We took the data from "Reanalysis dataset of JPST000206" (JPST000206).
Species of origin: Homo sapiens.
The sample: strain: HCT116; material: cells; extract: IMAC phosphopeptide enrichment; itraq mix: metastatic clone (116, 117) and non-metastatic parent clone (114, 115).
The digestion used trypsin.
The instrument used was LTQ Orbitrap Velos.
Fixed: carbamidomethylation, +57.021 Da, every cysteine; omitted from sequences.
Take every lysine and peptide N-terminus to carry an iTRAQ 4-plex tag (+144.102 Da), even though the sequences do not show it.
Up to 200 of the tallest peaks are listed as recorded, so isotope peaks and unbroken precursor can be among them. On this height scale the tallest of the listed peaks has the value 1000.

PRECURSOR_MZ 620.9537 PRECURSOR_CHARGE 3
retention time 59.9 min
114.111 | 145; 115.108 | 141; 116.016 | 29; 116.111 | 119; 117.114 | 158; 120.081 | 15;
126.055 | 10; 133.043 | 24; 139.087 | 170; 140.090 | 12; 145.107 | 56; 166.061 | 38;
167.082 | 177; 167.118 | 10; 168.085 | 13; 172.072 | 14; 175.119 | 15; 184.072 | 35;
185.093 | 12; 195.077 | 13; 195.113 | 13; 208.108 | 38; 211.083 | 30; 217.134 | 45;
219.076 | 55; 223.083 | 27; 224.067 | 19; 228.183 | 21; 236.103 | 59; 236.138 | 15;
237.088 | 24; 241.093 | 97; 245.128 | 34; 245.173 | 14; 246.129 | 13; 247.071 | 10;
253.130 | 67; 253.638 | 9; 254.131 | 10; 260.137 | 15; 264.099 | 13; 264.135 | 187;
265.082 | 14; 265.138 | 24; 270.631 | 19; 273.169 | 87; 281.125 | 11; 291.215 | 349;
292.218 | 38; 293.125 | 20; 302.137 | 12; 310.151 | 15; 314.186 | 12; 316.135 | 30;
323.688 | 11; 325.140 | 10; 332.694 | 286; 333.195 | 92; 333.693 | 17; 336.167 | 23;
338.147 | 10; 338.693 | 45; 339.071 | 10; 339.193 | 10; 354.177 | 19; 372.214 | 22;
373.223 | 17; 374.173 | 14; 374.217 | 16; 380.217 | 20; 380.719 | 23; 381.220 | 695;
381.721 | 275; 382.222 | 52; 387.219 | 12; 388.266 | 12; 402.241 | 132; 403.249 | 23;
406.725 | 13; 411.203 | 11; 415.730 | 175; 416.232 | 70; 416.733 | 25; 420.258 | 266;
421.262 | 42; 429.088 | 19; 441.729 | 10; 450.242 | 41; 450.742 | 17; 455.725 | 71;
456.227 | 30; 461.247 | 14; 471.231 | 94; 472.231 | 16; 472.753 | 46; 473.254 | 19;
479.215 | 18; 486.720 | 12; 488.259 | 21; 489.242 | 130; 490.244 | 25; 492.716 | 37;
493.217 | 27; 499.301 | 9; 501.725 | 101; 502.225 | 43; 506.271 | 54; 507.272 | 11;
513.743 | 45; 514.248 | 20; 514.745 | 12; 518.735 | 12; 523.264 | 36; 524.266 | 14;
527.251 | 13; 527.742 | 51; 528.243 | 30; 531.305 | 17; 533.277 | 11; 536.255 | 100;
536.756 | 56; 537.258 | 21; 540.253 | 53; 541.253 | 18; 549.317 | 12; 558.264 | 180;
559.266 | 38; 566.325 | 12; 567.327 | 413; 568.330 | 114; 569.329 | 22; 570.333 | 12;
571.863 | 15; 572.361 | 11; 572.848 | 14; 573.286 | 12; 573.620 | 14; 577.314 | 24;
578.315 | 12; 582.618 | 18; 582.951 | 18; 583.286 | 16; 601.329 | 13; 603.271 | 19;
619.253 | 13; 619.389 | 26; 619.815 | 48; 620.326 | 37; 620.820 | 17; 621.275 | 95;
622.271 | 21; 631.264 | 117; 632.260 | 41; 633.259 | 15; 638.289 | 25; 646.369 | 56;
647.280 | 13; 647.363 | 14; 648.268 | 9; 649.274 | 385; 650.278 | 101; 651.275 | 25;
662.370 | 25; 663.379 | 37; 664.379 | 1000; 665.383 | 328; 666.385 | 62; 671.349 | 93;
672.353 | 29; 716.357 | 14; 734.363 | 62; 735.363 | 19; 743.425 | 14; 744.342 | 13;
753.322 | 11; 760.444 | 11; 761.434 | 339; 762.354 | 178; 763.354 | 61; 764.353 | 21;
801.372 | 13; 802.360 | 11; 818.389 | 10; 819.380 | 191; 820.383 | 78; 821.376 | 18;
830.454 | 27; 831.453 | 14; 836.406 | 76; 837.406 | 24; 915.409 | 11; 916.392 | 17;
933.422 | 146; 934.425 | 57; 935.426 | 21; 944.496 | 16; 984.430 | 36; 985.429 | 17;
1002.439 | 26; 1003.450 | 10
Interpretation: QESCLGNS(ph)PPFEK (prob. 99%)
PTMs: phosphorylation on S8
Molecular formula: C71[13C]6H122N19[15N]2O28PS
Theoretical neutral mass: 1859.8369 Da
Mass error: +1.3 ppm
Share of listed intensity explained: 66%
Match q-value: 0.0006
Taxon: Homo sapiens
Precursor neutral mass: 1859.839 Da
Assigned peaks:
m/z 291.215: y1+ +K
m/z 420.258: y2+ +E
m/z 567.327: y3+ +F
m/z 664.379: y4+ +P
m/z 332.694: y4++
m/z 761.434: y5+ +P
m/z 381.220: y5++
m/z 273.169: b1+ +Q
m/z 489.242: b3+ +ES
m/z 649.274: b4+ +C
m/z 762.354: b5+ +L
m/z 819.380: b6+ +G
m/z 933.422: b7+ +N
m/z 549.317: y3-H2O+
m/z 646.369: y4-H2O+
m/z 323.688: y4-H2O++
m/z 743.425: y5-H2O+
m/z 372.214: y5-H2O++
m/z 830.454: y6-H3PO4+
m/z 415.730: y6-H3PO4++
m/z 944.496: y7-H3PO4+
m/z 472.753: y7-H3PO4++
m/z 471.231: b3-H2O+
m/z 631.264: b4-H2O+
m/z 744.342: b5-H2O+
m/z 801.372: b6-H2O+
m/z 802.360: b6-NH3+
m/z 915.409: b7-H2O+
m/z 916.392: b7-NH3+
m/z 1002.439: b8-H3PO4+
m/z 245.173: a1+
m/z 374.217: a2+
m/z 461.247: a3+
m/z 621.275: a4+
m/z 734.363: a5+
m/z 167.118: internal PP-CO
m/z 172.072: internal GN
m/z 195.113: internal PP
m/z 217.134: internal PF-CO
m/z 245.128: internal PF
m/z 339.071: internal GNS(ph)
m/z 374.173: internal PFE
m/z 120.081: imm(F)
m/z 133.043: imm(C(cam))
m/z 114.111: reporter ion
m/z 115.108: reporter ion
m/z 116.111: reporter ion
m/z 117.114: reporter ion
m/z 292.218: y1+ iso1
m/z 333.195: y4++ iso1
m/z 333.693: y4++ iso2
m/z 381.721: y5++ iso1
m/z 382.222: y5++ iso2
m/z 416.232: y6-H3PO4++ iso1
m/z 416.733: y6-H3PO4++ iso2
m/z 421.262: y2+ iso1
m/z 472.231: b3-H2O+ iso1
m/z 473.254: y7-H3PO4++ iso1
m/z 490.244: b3+ iso1
m/z 568.330: y3+ iso1
m/z 569.329: y3+ iso2
m/z 570.333: y3+ iso3
m/z 650.278: b4+ iso1
m/z 651.275: b4+ iso2
m/z 665.383: y4+ iso1
m/z 666.385: y4+ iso2
m/z 735.363: a5+ iso1
m/z 763.354: b5+ iso1
m/z 764.353: b5+ iso2
m/z 820.383: b6+ iso1
m/z 831.453: y6-H3PO4+ iso1
m/z 934.425: b7+ iso1
m/z 935.426: b7+ iso2
m/z 1003.450: b8-H3PO4+ iso1